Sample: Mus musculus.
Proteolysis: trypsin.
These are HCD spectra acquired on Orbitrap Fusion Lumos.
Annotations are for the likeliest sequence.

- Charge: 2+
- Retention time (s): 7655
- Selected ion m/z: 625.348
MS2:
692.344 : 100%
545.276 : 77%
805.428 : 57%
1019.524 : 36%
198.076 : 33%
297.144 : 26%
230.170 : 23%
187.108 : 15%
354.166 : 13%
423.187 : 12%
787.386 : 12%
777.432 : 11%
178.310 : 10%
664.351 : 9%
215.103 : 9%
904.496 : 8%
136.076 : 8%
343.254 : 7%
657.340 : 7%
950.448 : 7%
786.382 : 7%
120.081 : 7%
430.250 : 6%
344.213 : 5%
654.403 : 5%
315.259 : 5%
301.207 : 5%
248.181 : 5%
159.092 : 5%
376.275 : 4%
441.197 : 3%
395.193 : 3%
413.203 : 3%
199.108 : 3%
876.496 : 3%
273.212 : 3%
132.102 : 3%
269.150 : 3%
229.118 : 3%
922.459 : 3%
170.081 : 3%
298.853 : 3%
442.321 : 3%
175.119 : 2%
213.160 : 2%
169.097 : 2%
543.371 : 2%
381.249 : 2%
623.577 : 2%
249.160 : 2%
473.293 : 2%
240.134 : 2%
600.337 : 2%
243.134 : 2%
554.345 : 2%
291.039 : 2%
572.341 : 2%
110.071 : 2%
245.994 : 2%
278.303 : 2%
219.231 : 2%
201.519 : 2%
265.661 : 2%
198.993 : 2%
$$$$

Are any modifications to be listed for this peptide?
Yes. Reportable: a TMT 6/10/11-plex tag on the N-terminus.

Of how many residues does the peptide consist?
A total of 9 residues.

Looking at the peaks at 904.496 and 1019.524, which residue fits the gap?
The difference is 115.028, which corresponds to aspartate (D), residue mass 115.027.

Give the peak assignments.
| m/z | ion |
|---|---|
| 132.102 | y1+ |
| 301.207 | b1+ |
| 430.250 | b2+ |
| 545.276 | b3+ |
| 692.344 | b4+ |
| 805.428 | b5+ |
| 904.496 | b6+ |
| 1019.524 | b7+ |
| 213.160 | y2-H2O+ |
| 273.212 | a1+ |
| 664.351 | a4+ |
| 777.432 | a5+ |
| 876.496 | a6+ |
| 187.108 | int(VD-CO) |
| 215.103 | int(VD) |
| 120.081 | immonium F |
| 230.170 | tag ion |

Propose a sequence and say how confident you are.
{"[+229.1629]-AEDFIVDVI": "secure, 99%"}